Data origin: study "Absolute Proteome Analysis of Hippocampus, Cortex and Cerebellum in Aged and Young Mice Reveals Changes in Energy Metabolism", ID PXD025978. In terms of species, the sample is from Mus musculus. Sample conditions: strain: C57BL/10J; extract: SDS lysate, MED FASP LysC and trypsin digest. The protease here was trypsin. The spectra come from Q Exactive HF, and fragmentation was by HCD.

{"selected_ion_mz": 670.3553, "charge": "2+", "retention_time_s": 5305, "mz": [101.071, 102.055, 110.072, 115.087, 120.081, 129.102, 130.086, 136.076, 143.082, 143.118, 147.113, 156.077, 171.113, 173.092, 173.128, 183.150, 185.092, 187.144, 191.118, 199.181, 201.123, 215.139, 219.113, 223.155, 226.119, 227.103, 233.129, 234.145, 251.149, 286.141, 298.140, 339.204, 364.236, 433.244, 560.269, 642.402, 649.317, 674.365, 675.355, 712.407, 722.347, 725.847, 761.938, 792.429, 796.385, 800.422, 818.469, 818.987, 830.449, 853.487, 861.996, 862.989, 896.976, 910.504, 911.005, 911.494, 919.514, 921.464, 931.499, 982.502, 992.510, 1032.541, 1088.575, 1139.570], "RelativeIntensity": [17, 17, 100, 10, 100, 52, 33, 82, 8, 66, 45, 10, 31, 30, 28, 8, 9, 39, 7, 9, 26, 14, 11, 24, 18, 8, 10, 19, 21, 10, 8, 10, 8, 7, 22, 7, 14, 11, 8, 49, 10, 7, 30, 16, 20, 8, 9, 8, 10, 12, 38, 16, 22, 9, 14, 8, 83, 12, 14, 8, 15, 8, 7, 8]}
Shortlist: {"SLFAEFAVQAEK": 0.90}
Theoretical neutral mass: 1338.6820 Da
Mass error: +10.5 ppm
Explained intensity: 26%
Bonds covered: 5 of 11
From protein: FRY like transcription coactivator (Fryl, F8VQ05)
Location: 19-30
Species: Mus musculus
Observed mass: 1338.696 Da
Order taken from the database: S1-L2, F6-E11
Explained peaks: 101.071: Imm-Q, 102.055: Imm-E, 120.081: Imm-F, 129.102: y1-H2O, 130.086: y1-NH3, 147.113: y1, 173.128: a2, 201.123: b2, 792.429: y7, 921.464: y8, 992.510: y9, 1139.570: y10